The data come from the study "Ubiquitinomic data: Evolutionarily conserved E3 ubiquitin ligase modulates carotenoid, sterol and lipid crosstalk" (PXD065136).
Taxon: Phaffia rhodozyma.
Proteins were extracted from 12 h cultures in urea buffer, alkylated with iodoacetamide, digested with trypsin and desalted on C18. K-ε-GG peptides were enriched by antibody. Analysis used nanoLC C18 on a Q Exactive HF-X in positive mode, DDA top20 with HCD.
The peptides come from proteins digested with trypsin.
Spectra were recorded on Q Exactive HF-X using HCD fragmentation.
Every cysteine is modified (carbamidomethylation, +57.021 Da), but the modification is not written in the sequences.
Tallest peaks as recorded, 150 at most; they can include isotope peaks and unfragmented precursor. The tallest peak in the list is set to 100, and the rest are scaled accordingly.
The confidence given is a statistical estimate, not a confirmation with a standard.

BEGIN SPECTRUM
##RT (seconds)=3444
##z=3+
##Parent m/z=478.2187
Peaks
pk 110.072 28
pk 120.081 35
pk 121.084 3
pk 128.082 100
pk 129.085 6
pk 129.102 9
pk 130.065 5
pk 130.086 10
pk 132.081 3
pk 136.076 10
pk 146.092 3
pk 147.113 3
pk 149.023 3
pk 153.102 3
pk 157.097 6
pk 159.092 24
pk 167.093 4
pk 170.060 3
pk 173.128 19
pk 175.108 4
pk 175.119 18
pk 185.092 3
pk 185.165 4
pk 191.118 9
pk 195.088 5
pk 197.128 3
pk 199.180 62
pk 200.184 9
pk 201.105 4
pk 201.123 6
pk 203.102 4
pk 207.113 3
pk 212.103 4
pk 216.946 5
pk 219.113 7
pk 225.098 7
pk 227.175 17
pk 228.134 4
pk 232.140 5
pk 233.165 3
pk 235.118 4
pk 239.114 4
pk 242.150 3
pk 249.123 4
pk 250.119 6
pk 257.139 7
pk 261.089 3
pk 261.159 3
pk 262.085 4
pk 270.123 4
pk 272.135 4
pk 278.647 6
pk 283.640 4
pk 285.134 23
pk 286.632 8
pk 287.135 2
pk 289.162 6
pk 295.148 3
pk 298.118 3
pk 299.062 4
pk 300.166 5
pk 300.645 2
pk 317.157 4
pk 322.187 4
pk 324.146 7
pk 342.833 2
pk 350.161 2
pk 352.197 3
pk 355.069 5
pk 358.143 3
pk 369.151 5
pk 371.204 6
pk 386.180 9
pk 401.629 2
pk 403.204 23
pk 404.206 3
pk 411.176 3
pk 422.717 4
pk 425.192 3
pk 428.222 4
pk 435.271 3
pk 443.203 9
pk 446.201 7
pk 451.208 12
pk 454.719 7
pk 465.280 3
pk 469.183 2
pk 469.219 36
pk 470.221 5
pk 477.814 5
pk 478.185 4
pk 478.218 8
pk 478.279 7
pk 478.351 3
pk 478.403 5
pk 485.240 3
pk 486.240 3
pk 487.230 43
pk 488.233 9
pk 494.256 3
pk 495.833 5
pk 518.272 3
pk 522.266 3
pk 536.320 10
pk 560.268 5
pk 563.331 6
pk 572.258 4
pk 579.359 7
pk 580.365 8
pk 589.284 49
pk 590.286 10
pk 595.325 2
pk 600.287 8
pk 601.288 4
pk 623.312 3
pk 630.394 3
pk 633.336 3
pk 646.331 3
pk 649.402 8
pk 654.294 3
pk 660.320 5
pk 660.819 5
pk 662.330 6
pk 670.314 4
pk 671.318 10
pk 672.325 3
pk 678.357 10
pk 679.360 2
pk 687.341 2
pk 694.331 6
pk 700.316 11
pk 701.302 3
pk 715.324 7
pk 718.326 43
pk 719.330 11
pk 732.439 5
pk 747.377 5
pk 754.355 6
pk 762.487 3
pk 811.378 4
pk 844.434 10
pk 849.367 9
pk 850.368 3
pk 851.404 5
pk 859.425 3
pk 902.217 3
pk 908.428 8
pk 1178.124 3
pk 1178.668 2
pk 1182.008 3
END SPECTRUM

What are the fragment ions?
ion	m/z
y1 +R	175.119
y2 +N	289.162
y3 +N	403.204
y4 +W	589.284
y4++	295.148
y5 +E	718.326
y6 +M	849.367
y6++	425.192
b2 +HF	285.134
b3 +T	386.180
b4 +T	487.230
b6 +PM	715.324
y2-NH3	272.135
y4-NH3	572.258
y4-NH3++	286.632
y5-H2O	700.316
y5-NH3	701.302
b4-H2O	469.219
b5-H2O++	283.640
a2	257.139
prec+++	478.218
internal PME	358.143
imm H	110.072
imm F	120.081
imm W	159.092
imm F isotope	121.084
y4-NH3++ isotope	287.135
y3 isotope	404.206
b4-H2O isotope	470.221
b4 isotope	488.233
y4 isotope	590.286
y5 isotope	719.330
y6 isotope	850.368

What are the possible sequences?
HFTTPMEWNNR
Estimated probability: 0.99